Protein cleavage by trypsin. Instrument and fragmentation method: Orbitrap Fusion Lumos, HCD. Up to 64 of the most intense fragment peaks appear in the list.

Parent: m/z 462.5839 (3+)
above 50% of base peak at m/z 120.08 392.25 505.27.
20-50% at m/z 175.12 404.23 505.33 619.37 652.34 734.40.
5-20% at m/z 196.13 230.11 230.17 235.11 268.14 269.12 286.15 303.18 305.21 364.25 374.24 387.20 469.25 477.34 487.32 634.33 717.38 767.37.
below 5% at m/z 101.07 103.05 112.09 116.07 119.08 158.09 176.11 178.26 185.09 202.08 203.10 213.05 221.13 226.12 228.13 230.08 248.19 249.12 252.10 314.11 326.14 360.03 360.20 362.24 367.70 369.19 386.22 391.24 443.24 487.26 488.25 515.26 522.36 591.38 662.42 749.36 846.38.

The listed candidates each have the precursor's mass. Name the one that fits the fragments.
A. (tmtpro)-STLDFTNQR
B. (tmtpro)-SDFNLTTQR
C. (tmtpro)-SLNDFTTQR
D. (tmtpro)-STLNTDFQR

Option C. The b and y ions that match come to 3 for A, 5 for B, 10 for C and 3 for D.

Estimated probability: 99%
Fragment matches: 101.07 imm. Q, 112.09 imm. R-NH3, 120.08 imm. F, 158.09 y1-NH3, 175.12 y1, 185.09 int. TT-H2O, 202.08 int. ND-CO, 203.10 int. TT, 221.13 int. FT-CO, 228.13 int. LN, 230.08 int. ND, 230.11 int. TQ, 249.12 int. FT, 286.15 y2-NH3, 303.18 y2, 305.21 tag ion, 364.25 a1, 386.22 y3-H2O, 387.20 y3-NH3, 392.25 b1, 404.23 y3, 477.34 a2, 487.26 y4-H2O, 487.32 b2-H2O, 488.25 y4-NH3, 505.27 y4, 505.33 b2, 591.38 a3, 619.37 b3, 634.33 y5-H2O, 652.34 y5, 717.38 b4-NH3, 734.40 b4, 749.36 y6-H2O, 767.37 y6